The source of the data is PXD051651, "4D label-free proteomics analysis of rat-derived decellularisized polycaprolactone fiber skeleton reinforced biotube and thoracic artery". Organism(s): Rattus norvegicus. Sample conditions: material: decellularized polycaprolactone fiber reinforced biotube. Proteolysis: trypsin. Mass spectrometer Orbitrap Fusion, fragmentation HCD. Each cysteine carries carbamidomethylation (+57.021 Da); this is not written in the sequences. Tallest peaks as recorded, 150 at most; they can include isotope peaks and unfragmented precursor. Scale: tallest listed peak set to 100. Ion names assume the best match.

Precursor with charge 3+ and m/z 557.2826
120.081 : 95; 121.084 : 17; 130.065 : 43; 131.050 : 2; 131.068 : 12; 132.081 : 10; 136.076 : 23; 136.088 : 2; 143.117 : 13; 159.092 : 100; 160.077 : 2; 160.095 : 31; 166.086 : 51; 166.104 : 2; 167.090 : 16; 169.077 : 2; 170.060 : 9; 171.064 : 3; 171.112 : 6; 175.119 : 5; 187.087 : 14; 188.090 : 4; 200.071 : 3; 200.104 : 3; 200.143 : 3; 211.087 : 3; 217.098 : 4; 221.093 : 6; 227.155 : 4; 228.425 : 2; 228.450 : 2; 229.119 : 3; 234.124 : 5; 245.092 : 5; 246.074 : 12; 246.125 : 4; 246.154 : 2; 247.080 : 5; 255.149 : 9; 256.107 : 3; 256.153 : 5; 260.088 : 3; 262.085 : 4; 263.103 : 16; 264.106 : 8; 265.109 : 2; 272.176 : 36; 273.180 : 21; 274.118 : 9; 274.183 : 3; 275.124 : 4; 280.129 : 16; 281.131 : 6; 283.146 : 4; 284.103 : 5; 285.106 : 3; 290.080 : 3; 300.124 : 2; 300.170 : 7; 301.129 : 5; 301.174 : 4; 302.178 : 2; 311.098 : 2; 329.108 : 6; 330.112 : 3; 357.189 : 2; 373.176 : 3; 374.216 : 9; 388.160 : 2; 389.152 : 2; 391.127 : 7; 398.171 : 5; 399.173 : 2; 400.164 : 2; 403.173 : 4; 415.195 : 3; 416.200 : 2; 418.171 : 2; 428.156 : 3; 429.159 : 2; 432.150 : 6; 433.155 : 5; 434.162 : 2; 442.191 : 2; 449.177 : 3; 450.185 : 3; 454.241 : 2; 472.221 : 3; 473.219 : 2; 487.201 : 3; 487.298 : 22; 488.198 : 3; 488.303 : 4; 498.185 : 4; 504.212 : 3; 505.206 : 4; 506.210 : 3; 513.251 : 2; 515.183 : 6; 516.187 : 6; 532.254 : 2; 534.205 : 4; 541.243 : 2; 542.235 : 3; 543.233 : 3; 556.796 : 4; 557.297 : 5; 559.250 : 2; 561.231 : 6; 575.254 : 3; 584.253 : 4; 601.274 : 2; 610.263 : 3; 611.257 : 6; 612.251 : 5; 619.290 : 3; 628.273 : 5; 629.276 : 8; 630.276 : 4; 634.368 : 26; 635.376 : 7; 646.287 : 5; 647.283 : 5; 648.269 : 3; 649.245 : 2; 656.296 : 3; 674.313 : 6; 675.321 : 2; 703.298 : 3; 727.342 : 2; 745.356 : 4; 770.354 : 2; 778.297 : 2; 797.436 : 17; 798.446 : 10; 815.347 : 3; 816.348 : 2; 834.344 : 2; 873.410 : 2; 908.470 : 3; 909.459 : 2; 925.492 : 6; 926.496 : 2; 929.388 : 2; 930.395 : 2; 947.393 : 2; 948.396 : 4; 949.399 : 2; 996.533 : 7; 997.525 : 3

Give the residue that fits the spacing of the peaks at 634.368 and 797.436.
Between the peaks lies a gap of 163.068, matching tyrosine (Y), for which the residue mass is 163.063.

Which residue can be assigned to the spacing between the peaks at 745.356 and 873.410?
Gap 128.054: glutamine (Q), residue mass 128.059.

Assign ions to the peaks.
175.119 (y1) | 246.154 (y2) | 374.216 (y3) | 487.298 (y4) | 634.368 (y5) | 797.436 (y6) | 925.492 (y7) | 996.533 (y8) | 171.112 (b2) | 561.231 (b5) | 674.313 (b6) | 745.356 (b7) | 873.410 (b8) | 357.189 (y3-NH3) | 908.470 (y7-NH3) | 543.233 (b5-H2O) | 656.296 (b6-H2O) | 727.342 (b7-H2O) | 143.117 (a2) | 391.127 (int(TCE)) | 504.212 (int(TCEI)) | 120.081 (Imm-F) | 136.076 (Imm-Y) | 121.084 (Imm-F isotope) | 488.303 (y4 isotope) | 635.376 (y5 isotope) | 675.321 (b6 isotope) | 798.446 (y6 isotope) | 926.496 (y7 isotope)

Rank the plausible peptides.
AVTCEIAQYFLQAR
Est. probability: 99%
Other contenders: nothing close

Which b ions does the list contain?
b2, b5, b6, b7 and b8.

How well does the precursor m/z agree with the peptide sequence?
m/z calculated: 557.2837. Resulting error: -2.0 ppm.

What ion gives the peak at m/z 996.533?
Ion y8 is the peak at m/z 996.533: the last 8 residues (AQYFLQAR), charge 1+.

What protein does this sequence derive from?
Tapasin-related protein (Tapbpl, A6ILT2), residues 119 to 132.